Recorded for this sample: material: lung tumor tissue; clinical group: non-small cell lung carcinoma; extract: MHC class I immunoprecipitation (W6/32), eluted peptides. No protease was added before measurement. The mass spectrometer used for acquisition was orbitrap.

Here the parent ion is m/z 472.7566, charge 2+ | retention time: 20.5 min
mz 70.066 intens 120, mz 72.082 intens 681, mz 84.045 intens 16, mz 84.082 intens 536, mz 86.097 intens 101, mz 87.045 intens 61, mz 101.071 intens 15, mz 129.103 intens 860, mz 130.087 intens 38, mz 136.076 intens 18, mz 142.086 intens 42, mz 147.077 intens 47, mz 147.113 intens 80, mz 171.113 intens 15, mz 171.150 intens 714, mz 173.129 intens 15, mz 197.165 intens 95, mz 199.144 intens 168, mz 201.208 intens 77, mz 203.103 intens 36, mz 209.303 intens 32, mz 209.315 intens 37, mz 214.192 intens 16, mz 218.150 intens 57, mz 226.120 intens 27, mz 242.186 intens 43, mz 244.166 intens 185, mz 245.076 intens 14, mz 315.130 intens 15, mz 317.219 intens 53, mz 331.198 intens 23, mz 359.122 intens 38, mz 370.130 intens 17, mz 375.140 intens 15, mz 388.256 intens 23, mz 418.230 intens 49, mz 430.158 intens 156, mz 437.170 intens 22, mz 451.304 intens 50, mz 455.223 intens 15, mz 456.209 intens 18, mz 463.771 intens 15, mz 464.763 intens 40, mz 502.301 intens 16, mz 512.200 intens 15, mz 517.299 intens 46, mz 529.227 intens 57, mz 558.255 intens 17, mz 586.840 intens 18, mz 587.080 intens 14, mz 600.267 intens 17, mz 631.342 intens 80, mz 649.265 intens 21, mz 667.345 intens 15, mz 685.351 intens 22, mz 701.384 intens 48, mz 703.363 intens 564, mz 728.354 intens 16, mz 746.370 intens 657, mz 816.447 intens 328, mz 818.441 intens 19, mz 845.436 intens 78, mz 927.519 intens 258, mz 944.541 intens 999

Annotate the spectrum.
147.113: y1 +K
218.150: y2 +A
317.219: y3 +V
388.256: y4 +A
502.301: y5 +N
631.342: y6 +E
746.370: y7 +D
845.436: y8 +V
199.144: b2 +VV
129.103: y1-18
130.087: y1-17
728.354: y7-18
171.150: a2
315.130: int(ENA)
359.122: int(DEN)
430.158: int(DENA)
72.082: V immonium
84.045: E-18 immonium
84.082: K-17 immonium

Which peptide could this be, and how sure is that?
VVDENAVAK
P(correct): 99%
Not ruled out: -
Probable co-eluting peptide: KIGEVSSPK, charge 2, m/z 472.77; its peaks: b2 242.186, y2 244.166, y3 331.198, y4 418.230, y5 517.299, b7 701.384, y7 703.363, y8 816.447